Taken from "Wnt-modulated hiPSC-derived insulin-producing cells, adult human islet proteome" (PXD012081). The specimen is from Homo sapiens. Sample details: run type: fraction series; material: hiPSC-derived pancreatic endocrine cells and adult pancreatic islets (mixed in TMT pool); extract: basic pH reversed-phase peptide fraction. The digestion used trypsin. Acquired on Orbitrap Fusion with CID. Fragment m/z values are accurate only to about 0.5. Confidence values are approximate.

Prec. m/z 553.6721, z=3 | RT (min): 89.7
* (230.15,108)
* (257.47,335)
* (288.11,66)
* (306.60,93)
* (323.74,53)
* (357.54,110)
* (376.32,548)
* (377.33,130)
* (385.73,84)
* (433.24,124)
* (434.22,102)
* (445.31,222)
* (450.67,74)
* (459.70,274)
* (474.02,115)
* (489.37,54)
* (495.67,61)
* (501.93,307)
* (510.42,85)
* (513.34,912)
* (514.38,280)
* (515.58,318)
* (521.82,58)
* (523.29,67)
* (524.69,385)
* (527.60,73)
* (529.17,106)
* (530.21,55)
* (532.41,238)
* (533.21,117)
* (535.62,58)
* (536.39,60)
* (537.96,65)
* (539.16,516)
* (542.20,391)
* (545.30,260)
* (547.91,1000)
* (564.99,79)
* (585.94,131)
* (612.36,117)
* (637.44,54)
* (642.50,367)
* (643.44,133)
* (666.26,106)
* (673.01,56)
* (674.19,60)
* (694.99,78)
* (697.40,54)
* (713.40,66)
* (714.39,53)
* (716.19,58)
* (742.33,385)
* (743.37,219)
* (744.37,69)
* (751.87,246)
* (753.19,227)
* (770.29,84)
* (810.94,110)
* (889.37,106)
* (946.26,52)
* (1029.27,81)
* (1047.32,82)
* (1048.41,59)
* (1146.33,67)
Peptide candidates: {"[TMT6plex]-VLGSGVFGTVHK[TMT6plex]": "99%"}
Modified residues: a TMT 6/10/11-plex tag on the N-terminus and a TMT 6/10/11-plex tag on K12; Elemental formula: C71[13C]8H129N17[15N]2O19; Monoisotopic mass: 1657.9921 Da; Mass error: +1.4 ppm; Matched intensity: 57%; Source protein: Receptor tyrosine-protein kinase erbB-3 (ERBB3, P21860); Residues: 714-725; Protein's organism: Homo sapiens
Labelled peaks: y_2++ (257.47), y_6+++ or y_3++ (306.60), y_4++ (357.54), y_1 (376.32), y_1 isotope (377.33), y_5++ (385.73), b_7++ (445.31), y_6++ (459.70), b_8++ (474.02), y_2 (513.34), y_2 isotope (514.38), b_9-H2O++ (515.58), b_9++ (524.69), precursor-H2O+++ (547.91), b_10-H2O++ (564.99), y_3 (612.36), b_11++ (642.50), y_11++ (666.26), y_4 (713.40), b_6 (742.33), b_6 isotope (743.37), y_5 (770.29), b_7 (889.37)